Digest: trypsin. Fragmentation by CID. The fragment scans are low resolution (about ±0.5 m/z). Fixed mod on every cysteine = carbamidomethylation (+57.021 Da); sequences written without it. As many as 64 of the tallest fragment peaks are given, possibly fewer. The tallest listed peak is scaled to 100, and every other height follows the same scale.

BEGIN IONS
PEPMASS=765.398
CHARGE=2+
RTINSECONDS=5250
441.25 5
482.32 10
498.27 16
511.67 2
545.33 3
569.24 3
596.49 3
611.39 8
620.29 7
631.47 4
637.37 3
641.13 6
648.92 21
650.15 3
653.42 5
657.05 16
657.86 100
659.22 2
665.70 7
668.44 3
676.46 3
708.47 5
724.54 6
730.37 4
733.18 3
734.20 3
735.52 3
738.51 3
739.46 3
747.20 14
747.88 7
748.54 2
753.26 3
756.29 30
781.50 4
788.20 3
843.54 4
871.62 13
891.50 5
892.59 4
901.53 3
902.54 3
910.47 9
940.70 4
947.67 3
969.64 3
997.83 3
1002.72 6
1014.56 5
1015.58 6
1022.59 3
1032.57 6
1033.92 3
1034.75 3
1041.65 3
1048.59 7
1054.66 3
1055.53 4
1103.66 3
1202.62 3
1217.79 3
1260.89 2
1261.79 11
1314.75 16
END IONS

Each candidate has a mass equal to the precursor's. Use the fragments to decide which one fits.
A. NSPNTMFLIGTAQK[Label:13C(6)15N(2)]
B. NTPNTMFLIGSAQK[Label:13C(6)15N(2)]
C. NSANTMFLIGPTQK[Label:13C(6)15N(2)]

The answer is B. Matches among the b and y ions: 2 for A, 13 for B and 1 for C.

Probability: 99%
Ions assigned: 441.25 -> y4 | 498.27 -> y5 | 611.39 -> y6 | 648.92 -> y12-H2O(2+) | 657.86 -> y12(2+) | 708.47 -> y13(2+) | 724.54 -> y7 | 756.29 -> p-H2O(2+) | 871.62 -> y8 | 891.50 -> a8 | 901.53 -> b8-H2O | 1014.56 -> b9-H2O | 1015.58 -> b9-NH3 | 1032.57 -> b9 | 1103.66 -> y10 | 1314.75 -> y12